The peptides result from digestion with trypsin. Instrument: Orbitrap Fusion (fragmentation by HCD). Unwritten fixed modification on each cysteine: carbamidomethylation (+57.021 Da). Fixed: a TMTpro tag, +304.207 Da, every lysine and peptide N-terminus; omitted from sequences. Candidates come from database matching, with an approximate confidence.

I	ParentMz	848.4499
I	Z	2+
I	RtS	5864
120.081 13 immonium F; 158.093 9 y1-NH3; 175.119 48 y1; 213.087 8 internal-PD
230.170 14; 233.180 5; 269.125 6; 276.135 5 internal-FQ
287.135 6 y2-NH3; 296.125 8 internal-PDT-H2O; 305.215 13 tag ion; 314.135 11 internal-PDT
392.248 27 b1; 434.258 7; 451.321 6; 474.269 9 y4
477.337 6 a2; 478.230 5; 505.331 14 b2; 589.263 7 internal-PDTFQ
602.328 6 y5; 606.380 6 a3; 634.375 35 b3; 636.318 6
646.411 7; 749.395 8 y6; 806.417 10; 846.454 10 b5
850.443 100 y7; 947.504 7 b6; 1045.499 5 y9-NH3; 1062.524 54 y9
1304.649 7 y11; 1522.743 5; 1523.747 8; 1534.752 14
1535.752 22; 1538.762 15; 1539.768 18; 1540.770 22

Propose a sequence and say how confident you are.
SLEPDTFQGLER - 0.99

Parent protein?
Reticulon-4 receptor-like 2 (Rtn4rl2, Q80WD1), residues 121 to 132.